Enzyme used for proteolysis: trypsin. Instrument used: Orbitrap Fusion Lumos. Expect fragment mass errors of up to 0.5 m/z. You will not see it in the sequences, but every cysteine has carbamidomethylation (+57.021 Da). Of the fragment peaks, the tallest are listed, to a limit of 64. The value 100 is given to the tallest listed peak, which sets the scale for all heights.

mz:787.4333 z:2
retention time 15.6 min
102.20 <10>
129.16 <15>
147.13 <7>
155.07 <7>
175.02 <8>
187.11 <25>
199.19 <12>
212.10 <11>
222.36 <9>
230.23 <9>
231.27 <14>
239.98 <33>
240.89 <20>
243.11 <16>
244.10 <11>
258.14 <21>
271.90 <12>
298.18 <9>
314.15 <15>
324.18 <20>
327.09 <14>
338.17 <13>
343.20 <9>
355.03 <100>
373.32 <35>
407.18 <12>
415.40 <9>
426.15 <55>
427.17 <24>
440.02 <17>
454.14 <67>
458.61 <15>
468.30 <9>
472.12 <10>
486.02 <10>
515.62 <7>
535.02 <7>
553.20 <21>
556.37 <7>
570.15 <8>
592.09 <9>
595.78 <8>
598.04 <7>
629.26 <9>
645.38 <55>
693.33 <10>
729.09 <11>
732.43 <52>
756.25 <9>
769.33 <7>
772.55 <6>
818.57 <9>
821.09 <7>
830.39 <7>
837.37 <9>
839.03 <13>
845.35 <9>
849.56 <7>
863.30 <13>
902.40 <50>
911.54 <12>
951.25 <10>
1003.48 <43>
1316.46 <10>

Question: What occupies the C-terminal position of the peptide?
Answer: Arginine, written R.

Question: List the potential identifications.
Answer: EQDVVTGLSPLLFR [99%]

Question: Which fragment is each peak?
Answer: 175.02 is y1, 645.38 is y5, 732.43 is y6, 845.35 is y7, 902.40 is y8, 1003.48 is y9, 258.14 is b2, 373.32 is b3, 472.12 is b4, 239.98 is b2-18, 355.03 is b3-18, 454.14 is b4-18, 553.20 is b5-18, 911.54 is b9-18, 102.20 is a1, 230.23 is a2

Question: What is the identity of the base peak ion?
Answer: At m/z 355.03 the ion is b3-18, which denotes the first 3 residues (EQD), charge 1+ after loss of water.